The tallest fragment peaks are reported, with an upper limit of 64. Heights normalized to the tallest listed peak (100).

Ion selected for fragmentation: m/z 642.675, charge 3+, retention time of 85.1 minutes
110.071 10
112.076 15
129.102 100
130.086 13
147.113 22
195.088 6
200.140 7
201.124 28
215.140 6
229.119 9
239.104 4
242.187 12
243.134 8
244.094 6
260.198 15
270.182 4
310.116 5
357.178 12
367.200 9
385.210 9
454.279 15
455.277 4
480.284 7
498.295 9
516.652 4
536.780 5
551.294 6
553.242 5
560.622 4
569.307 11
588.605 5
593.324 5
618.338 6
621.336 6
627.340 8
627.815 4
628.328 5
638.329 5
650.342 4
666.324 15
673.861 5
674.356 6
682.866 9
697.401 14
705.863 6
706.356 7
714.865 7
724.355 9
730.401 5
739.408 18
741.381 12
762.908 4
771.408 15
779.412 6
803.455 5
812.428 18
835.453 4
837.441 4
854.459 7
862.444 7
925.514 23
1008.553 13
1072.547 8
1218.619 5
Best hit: (fo)-DIKLENLM(ox)LDKDGHIK
Estimated probability: 40%
Close rivals: (fo)-DLKLENLM(ox)LDKDGHIK (40%)
Precursor neutral mass: 1925.003 Da
Ions assigned for the first candidate: 110.071 imm. H; 129.102 y1-H2O; 130.086 y1-NH3; 147.113 y1; 195.088 int GH; 215.140 int LE-CO; 229.119 a2; 239.104 b2-H2O; 242.187 y2-H2O; 243.134 int LE; 244.094 int EN; 260.198 y2; 310.116 int DGH; 357.178 int LEN; 367.200 b3-H2O; 385.210 b3; 454.279 y4; 480.284 b4-H2O; 498.295 b4; 536.780 y9²⁺; 551.294 y5-H2O; 569.307 y5; 593.324 y10²⁺; 627.340 b5; 650.342 y11²⁺; 682.866 y12-CH4SO²⁺; 697.401 y6; 705.863 y12-H2O²⁺; 706.356 y12-NH3²⁺; 714.865 y12²⁺; 724.355 b6-NH3; 739.408 y13-CH4SO²⁺; 741.381 b6; 771.408 y13²⁺; 803.455 y14-CH4SO²⁺; 812.428 y7; 835.453 y14²⁺; 837.441 b7-NH3; 854.459 b7; 925.514 y8; 1008.553 y9-CH4SO; 1072.547 y9

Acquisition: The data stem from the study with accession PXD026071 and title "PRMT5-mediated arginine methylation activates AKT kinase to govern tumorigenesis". The sample was prepared from Homo sapiens. HA-AKT1 immunoprecipitated from transfected HEK293T cells, SDS-PAGE band excised, trypsin digested; EASY nLC 1200, C18 50 cm column, 180 min gradient; Orbitrap Fusion Lumos DDA with HCD; MaxQuant search. Sample conditions: strain: HEK293T; material: cells; genotype: HA-AKT1 overexpression; time: 48 h post transfection; extract: HA immunoprecipitation, AKT1 gel band. Cleaved with trypsin. MS/MS on Orbitrap Fusion Lumos, fragmentation by HCD.